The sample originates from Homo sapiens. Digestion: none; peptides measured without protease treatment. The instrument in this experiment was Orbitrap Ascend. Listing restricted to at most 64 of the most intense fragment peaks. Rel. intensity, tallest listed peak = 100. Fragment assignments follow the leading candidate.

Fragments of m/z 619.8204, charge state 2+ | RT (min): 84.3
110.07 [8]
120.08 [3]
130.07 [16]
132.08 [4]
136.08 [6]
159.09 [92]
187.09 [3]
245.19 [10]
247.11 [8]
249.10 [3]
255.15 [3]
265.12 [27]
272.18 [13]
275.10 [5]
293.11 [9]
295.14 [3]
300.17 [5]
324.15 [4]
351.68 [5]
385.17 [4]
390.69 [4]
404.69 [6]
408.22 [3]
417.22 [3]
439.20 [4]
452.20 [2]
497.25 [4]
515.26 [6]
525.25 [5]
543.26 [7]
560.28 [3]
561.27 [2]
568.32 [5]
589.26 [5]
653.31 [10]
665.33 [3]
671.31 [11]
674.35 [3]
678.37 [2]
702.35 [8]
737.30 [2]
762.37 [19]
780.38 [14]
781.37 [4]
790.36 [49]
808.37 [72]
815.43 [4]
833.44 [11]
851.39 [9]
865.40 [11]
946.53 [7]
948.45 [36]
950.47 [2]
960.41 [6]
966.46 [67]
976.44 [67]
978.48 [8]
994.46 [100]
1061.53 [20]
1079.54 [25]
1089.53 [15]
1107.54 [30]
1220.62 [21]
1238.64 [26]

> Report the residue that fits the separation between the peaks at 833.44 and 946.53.
For a gap of 113.09, the match is leucine or isoleucine (L/I), with residue mass 113.08.

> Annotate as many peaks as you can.
110.07	imm(H)
136.08	imm(Y)
159.09	imm(W)
245.19	y(2)
265.12	a(2)
272.18	internal WI-28
275.10	b(2)-18
293.11	b(2)
300.17	internal WI
324.15	internal HW
404.69	b(6)^2+
417.22	y(6)^2+
452.20	internal QHW
515.26	a(4)
525.25	b(4)-18
543.26	b(4)
568.32	y(4)
589.26	internal HQHW
653.31	b(5)-18
671.31	b(5)
780.38	a(6)
790.36	b(6)-18
808.37	b(6)
833.44	y(6)
946.53	y(7)
966.46	a(7)
976.44	b(7)-18
994.46	b(7)
1079.54	a(8)
1089.53	b(8)-18
1107.54	b(8)
1238.64	prec

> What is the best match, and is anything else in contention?
EYLHQHWIL
Probability: 99%
Other possibilities: -

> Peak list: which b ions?
b2, b4, b5, b6, b7 and b8.

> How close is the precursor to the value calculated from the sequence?
Error +1.5 ppm vs. calculated m/z 619.8195.

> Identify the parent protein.
Cyclin-dependent kinase 7 (CDK7, P50613), residues 126 to 134.